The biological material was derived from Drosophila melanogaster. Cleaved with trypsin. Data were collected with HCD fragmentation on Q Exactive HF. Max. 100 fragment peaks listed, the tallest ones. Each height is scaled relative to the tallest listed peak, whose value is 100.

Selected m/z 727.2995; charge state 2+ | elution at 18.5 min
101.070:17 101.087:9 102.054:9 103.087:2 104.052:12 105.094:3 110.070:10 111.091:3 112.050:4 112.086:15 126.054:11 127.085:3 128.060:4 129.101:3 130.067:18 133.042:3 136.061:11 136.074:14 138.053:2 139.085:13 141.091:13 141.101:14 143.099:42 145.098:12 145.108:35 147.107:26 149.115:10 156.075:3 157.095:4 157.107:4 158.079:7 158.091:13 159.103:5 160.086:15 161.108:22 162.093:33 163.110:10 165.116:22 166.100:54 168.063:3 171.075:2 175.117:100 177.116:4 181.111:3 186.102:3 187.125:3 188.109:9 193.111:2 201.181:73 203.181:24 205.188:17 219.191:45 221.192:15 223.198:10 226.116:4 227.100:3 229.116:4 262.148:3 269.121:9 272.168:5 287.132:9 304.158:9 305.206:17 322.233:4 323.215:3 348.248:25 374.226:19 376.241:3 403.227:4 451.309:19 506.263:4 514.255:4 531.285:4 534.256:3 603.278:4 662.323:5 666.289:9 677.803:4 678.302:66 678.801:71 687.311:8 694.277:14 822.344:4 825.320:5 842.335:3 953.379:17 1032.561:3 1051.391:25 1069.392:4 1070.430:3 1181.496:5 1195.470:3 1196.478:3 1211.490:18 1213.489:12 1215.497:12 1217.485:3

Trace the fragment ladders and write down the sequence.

With m/z 727.2995 and charge 2+, the precursor has a neutral mass of 1452.584 Da.

Reading the y ions from the C-terminus, with water plus a proton (19.018) as the start:
y1 175.117: +156.099 = R
y2 304.158: +129.041 = E
y3 403.227: +99.069 = V
y4 531.285: +128.058 = Q
y5 662.323: +131.038 = M
y6 822.344: +160.021 = C(+57.02)
MH+ minus the last y ion: 631.25 = an unresolved gap

Combined: [631.25 Da]C(+57.02)MQVER. These steps give only the mass of each gap.

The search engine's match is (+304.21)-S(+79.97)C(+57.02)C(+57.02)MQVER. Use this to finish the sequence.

631.25 Da is (+304.21)-S(+79.97)C(+57.02), whose residues add up to 631.234.
Total: 1452.587 Da calculated, 1452.584 Da from the precursor.

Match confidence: very high, 99%
Peak annotations: 175.117 is y(1) | 304.158 is y(2) | 403.227 is y(3) | 531.285 is y(4) | 662.323 is y(5) | 822.344 is y(6) | 157.107 is y(1)-H2O | 158.091 is y(1)-NH3 | 287.132 is y(2)-NH3 | 514.255 is y(4)-NH3 | 534.256 is b(2)-H3PO4 | 825.320 is b(4)-H3PO4 | 953.379 is b(5)-H3PO4 | 1181.496 is b(7)-H3PO4 | 678.302 is precursor-H3PO4++ | 101.070 is immonium Q | 102.054 is immonium E | 104.052 is immonium M | 112.086 is immonium R-NH3 | 133.042 is immonium C(cam) | 678.801 is precursor-H3PO4++ isotope